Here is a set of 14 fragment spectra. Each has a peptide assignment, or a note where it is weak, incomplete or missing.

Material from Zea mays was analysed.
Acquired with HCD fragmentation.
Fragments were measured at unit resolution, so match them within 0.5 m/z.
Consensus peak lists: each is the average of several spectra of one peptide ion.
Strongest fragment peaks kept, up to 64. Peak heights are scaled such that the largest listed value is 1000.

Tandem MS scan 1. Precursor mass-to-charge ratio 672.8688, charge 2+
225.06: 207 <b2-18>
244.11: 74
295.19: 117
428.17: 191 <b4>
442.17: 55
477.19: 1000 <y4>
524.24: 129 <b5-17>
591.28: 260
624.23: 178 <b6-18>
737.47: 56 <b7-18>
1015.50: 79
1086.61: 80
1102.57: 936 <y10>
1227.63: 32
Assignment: ELANLTLIMGNR 90%
From protein: Sucrose-phosphate synthase (SPS, P31927)

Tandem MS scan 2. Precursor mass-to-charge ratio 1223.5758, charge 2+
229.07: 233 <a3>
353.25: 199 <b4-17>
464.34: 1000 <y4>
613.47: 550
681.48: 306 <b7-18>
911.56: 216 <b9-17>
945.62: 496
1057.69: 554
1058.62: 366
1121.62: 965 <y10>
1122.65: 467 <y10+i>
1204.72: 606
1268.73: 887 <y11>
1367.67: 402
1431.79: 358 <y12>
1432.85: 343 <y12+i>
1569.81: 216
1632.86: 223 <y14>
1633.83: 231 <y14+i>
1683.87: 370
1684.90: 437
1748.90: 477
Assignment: AQGLETVDNSYFITDDNVGM(ox)LK 60%

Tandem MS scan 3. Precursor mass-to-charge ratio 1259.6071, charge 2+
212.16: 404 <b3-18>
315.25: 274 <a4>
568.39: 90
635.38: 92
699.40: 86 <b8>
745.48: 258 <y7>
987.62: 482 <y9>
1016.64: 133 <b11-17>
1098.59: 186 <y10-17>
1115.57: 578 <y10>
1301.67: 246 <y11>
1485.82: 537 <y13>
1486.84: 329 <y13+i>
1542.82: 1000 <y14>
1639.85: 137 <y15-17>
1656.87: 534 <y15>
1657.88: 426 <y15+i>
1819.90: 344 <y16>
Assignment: ATGLPSTAYNGPSWQQNQGGLSQR 90%

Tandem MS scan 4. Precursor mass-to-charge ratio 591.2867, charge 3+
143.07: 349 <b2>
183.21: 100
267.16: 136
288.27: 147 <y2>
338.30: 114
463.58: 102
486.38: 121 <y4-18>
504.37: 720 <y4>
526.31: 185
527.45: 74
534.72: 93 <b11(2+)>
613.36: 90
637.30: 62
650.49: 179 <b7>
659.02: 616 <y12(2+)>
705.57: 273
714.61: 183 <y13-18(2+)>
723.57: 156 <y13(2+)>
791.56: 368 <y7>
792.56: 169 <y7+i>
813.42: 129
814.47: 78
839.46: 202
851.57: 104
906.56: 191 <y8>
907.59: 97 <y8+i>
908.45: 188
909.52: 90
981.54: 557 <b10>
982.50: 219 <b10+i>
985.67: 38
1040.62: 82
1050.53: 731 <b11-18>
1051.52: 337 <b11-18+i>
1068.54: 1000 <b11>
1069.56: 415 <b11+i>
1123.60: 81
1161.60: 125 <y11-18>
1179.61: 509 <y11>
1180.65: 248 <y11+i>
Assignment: AALAEHGTDDSLSESLR 99%

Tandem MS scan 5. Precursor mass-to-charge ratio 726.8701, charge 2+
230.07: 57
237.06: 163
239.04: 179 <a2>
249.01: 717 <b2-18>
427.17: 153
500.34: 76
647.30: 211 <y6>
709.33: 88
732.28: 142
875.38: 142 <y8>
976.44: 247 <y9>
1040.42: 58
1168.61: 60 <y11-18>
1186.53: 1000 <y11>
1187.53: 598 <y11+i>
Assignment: EHPLTDLSLNADK 90%

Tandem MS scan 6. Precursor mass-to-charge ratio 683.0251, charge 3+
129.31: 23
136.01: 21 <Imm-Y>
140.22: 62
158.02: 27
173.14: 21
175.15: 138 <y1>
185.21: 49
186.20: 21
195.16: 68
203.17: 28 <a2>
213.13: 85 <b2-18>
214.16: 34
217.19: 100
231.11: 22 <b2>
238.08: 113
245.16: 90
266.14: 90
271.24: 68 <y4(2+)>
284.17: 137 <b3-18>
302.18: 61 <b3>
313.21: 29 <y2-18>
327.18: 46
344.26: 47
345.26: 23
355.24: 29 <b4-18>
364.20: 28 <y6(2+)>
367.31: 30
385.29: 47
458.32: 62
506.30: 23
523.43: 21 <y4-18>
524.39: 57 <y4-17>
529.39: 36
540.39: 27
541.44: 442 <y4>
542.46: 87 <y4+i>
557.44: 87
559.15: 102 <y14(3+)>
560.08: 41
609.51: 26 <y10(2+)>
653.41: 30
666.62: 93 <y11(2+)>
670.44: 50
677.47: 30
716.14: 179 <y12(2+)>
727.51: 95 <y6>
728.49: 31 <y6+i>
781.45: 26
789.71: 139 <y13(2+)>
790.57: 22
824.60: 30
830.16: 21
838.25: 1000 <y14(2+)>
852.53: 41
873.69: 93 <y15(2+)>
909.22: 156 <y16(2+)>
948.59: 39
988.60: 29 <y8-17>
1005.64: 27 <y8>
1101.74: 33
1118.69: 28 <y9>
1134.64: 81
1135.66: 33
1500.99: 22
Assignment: ETAAPFVNVIYDADPLRR 99%

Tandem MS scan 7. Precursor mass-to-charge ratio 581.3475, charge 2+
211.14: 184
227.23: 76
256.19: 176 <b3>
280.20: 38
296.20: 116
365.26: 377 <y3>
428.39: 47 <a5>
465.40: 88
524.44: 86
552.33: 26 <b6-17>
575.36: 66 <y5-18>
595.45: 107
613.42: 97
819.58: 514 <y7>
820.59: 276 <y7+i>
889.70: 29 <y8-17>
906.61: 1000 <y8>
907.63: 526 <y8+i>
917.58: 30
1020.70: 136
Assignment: AALSLLEVAFK 90%

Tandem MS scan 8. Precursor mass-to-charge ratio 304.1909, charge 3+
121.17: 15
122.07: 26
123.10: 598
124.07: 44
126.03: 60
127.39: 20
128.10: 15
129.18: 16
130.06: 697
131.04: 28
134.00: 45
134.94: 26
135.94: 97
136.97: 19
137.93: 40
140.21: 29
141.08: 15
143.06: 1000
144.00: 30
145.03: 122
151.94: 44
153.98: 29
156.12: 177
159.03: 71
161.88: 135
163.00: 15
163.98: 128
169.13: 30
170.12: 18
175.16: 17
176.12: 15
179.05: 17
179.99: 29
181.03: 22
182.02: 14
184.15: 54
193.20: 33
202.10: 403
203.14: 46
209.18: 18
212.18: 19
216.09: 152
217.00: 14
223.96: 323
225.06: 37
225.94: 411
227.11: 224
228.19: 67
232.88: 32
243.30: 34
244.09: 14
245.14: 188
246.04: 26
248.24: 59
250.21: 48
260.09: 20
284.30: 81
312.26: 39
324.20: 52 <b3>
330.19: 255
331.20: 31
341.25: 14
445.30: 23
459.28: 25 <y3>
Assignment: EPPKRKR 90%

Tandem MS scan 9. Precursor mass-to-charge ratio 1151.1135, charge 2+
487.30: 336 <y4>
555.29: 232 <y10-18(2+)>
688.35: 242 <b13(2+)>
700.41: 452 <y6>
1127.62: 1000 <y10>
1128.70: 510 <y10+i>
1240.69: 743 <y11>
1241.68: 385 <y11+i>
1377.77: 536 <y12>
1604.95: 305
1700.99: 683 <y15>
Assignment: EIAATDPPEHLNSLLNVLQAR 90%

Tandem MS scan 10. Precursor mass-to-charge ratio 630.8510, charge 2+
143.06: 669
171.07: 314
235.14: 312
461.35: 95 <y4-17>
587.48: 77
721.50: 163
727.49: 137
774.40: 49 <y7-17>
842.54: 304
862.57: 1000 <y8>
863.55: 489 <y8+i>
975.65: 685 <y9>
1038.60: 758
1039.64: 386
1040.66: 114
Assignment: DAVLAAIEVGFR 60%

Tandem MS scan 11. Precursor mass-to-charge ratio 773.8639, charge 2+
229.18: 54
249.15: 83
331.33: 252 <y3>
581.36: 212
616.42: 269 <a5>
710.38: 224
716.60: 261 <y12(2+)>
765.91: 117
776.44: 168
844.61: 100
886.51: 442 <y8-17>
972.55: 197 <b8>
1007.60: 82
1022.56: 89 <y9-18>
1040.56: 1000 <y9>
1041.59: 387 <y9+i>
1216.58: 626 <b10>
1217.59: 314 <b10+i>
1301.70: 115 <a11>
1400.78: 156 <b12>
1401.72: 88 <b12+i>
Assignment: DFMLHQAEDELAK 90%

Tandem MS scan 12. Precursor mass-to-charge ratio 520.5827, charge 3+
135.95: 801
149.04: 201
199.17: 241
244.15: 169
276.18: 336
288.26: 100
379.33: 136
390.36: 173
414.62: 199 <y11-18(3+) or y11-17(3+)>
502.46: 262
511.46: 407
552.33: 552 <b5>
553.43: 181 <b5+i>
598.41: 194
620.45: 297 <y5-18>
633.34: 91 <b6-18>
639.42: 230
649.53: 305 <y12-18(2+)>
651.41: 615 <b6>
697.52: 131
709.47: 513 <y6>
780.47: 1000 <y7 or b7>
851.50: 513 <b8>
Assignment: DEGHLVEAAEAYQK 90%

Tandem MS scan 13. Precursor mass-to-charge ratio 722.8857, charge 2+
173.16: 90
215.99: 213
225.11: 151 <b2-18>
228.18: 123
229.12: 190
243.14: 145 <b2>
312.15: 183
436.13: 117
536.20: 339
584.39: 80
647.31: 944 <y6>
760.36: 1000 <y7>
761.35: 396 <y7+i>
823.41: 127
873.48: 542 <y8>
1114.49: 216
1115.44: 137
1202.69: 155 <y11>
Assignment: ELNNTILGLNSEK 90%

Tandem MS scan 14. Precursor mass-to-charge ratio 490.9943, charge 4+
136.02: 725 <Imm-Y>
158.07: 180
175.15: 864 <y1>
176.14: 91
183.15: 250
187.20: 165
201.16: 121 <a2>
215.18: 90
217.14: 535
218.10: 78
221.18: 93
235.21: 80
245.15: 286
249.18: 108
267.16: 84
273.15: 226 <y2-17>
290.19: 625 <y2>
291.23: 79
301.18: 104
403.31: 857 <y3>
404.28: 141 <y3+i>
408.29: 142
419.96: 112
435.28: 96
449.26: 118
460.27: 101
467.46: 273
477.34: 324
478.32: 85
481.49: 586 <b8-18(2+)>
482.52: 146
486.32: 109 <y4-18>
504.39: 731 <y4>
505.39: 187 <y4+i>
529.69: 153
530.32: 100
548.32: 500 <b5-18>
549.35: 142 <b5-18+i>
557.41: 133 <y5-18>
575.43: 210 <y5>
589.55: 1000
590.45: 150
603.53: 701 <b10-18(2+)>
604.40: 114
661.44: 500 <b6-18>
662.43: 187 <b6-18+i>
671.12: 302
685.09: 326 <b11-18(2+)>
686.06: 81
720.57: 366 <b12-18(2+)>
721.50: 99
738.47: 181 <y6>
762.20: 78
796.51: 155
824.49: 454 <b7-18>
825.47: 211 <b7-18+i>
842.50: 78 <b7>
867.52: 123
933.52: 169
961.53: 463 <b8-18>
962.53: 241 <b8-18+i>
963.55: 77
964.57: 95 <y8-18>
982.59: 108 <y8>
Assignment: EVEHALYHPFYATLDR 99%